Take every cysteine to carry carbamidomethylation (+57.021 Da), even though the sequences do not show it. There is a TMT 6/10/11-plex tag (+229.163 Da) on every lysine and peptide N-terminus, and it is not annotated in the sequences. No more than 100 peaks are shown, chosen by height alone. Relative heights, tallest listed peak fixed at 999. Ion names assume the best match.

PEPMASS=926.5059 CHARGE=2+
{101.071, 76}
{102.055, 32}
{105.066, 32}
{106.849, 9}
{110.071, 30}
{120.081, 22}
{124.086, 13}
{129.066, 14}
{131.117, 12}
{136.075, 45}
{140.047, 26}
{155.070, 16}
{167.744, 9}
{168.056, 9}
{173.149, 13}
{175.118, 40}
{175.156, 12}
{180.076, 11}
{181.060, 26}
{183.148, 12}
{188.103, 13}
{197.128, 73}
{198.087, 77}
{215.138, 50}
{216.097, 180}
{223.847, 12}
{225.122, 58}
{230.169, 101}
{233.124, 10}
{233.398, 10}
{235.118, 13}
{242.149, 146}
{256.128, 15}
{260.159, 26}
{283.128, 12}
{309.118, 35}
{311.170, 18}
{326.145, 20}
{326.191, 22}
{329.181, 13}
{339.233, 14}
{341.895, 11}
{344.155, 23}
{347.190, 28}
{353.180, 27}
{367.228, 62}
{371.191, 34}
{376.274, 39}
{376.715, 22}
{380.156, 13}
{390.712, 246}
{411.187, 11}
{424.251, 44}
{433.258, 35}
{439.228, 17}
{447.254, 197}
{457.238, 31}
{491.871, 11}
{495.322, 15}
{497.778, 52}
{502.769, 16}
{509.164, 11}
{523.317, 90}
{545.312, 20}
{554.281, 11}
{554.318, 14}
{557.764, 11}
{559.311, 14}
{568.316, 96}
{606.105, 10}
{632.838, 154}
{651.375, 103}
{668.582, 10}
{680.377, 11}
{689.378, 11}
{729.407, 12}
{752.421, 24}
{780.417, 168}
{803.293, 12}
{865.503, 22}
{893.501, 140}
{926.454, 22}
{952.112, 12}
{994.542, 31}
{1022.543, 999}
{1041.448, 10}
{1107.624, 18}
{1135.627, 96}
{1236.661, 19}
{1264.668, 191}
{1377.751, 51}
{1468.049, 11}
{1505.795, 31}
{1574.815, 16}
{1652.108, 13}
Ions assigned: 260.159 [y2 +QL] | 347.190 [y3 +S] | 367.228 [b1 +H] | 424.251 [b2 +G] | 523.317 [b3 +V] | 651.375 [b4 +Q] | 780.417 [b5 +E] | 893.501 [b6 +L] | 1022.543 [b7 +E] | 1135.627 [b8 +I] | 568.316 [b8++] | 1264.668 [b9 +E] | 632.838 [b9++] | 1377.751 [b10 +L] | 689.378 [b10++] | 242.149 [y2-H2O] | 329.181 [y3-H2O] | 457.238 [y4-H2O] | 502.769 [b7-H2O++] | 559.311 [b8-H2O++] | 680.377 [b10-H2O++] | 339.233 [a1] | 495.322 [a3] | 752.421 [a5] | 865.503 [a6] | 994.542 [a7] | 1107.624 [a8] | 188.103 [internal QS-CO] | 198.087 [internal QS-H2O] | 216.097 [internal QS] | 326.145 [internal QSQ-H2O] | 344.155 [internal QSQ] | 353.180 [internal QEL-H2O] | 371.191 [internal QEL] | 101.071 [immonium Q] | 102.055 [immonium E] | 110.071 [immonium H] | 230.169 [intact tag]
Matches:
1. HGVQELEIELQSQL - 99%
Modified residues: only the fixed ones
Molecular formula: C78[13C]4H135N20[15N]O27
Calculated monoisotopic mass: 1850.9941 Da
Explained intensity: 68%
Species: Homo sapiens

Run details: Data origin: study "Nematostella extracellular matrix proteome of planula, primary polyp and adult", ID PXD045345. Species: Nematostella vectensis. Conditions of this sample: material: decellularized mesoglea (extracellular matrix). Enzyme: trypsin. Data were collected on Q Exactive.